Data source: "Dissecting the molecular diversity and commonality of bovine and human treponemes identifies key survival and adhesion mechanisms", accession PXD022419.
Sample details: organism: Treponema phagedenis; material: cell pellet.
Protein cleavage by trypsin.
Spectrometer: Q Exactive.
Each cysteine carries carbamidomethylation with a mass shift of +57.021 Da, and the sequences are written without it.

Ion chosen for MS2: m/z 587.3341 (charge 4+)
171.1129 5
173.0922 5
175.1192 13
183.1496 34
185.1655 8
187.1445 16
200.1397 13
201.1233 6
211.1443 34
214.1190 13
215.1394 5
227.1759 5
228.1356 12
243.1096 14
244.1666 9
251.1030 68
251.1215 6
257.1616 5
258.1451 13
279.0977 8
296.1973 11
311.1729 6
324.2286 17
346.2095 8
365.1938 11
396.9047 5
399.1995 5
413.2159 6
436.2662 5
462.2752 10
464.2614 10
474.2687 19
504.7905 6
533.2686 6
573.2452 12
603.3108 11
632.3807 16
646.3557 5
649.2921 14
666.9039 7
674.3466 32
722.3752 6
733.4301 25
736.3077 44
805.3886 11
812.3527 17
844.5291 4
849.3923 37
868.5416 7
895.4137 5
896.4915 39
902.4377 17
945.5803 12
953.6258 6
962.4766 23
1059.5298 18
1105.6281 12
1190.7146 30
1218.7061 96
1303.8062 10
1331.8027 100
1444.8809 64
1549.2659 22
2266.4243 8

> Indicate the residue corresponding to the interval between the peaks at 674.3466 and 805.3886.
Measured gap 131.0420 versus residue mass 131.0405: a match to methionine (M).

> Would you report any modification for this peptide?
The answer is no.

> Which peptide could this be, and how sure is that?
LGGHVQFIRPLILPMAEGAAQK
Certainty: confident
Alternatives: -

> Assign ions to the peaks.
171.1129 (b2); 200.1397 (a3); 228.1356 (b3); 257.1616 (y2-H2O); 258.1451 (y2-NH3); 324.2286 (internal PLI); 346.2095 (y3); 365.1938 (b4); 436.2662 (a5); 464.2614 (b5); 474.2687 (y5); 504.7905 (b9²⁺); 603.3108 (y6); 674.3466 (y7); 805.3886 (y8); 902.4377 (y9); 1105.6281 (b10); 1190.7146 (a11); 1218.7061 (b11); 1303.8062 (a12); 1331.8027 (b12); 1444.8809 (b13)
Likely interfering peptide: DYYTAVMAIK, 2+, precursor 587.80. Ions: 279.0977 (b2); 462.2752 (y4); 632.3807 (y6); 733.4301 (y7); 896.4915 (y8)